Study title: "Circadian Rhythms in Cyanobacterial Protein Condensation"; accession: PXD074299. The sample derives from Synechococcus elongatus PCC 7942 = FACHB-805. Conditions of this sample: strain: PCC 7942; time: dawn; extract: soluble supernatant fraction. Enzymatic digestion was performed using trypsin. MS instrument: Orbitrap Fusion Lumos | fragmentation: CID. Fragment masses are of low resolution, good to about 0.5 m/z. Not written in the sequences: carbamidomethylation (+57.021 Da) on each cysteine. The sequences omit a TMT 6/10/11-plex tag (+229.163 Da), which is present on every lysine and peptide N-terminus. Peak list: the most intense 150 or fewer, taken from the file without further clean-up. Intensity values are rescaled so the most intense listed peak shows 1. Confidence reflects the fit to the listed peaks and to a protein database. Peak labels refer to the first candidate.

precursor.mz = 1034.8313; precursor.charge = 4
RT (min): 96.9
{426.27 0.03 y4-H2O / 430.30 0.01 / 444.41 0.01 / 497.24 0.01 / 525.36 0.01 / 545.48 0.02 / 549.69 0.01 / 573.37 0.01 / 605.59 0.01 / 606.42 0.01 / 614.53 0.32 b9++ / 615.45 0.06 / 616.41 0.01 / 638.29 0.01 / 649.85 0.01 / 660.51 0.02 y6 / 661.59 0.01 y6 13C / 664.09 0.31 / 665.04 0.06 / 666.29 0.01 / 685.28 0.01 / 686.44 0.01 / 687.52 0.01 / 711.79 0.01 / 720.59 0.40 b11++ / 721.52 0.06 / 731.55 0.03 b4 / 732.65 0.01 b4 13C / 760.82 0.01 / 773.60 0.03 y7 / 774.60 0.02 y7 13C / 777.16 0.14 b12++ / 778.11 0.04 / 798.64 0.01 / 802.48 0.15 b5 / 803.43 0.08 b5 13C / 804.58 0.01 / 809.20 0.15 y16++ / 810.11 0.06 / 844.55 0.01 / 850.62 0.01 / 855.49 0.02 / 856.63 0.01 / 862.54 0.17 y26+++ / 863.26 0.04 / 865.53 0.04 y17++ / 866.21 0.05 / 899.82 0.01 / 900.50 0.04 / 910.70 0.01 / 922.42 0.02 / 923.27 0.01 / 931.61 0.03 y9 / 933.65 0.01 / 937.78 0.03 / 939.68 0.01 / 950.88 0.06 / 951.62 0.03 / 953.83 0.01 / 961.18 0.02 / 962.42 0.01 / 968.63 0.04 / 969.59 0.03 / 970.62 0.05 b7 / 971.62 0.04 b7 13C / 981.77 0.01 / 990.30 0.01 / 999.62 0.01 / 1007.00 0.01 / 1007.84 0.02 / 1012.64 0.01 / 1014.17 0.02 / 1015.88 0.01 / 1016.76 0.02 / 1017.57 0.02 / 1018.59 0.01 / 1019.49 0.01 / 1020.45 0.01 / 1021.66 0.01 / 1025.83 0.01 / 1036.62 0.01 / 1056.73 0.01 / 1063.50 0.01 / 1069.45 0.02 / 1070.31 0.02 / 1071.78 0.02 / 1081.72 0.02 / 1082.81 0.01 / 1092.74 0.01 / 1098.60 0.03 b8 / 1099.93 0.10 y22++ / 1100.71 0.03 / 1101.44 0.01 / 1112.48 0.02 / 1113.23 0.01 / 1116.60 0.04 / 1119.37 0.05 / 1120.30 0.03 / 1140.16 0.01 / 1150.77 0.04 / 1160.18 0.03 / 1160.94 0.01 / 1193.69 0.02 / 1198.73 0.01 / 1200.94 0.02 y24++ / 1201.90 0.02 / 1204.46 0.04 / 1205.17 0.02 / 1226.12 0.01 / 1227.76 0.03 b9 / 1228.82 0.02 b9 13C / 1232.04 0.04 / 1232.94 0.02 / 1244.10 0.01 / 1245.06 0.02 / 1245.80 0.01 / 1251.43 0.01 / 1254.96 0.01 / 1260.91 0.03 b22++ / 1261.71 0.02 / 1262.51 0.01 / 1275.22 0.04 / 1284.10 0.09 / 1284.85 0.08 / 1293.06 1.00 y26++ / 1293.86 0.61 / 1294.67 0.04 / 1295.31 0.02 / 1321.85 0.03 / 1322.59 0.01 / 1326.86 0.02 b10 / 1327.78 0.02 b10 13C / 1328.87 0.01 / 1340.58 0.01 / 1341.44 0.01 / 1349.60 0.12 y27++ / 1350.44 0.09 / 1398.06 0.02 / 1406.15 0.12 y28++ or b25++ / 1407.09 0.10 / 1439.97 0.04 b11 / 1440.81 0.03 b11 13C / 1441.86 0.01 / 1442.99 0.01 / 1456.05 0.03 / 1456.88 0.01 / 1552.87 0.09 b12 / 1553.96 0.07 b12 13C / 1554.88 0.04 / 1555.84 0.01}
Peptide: TVWDAPAQEVILPSTTGQLGILPGHAPLLSALDTGVLR
Estimated confidence: 0.99
Other possibilities: n/a
Modifications: only the fixed ones | Monoisotopic mass: 4135.2884 Da | Share of listed intensity explained: 50% | Bond coverage: 15 of 37 | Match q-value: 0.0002 | Source protein: ATP synthase epsilon chain (atpC, P0A2Z8) | Protein positions: 13-50 | Organism: Synechococcus elongatus | Stretches of unproven order: T1-D4, P6-A7, P13-S14, G17-I21, P23-L29, S30-A31, D33-R38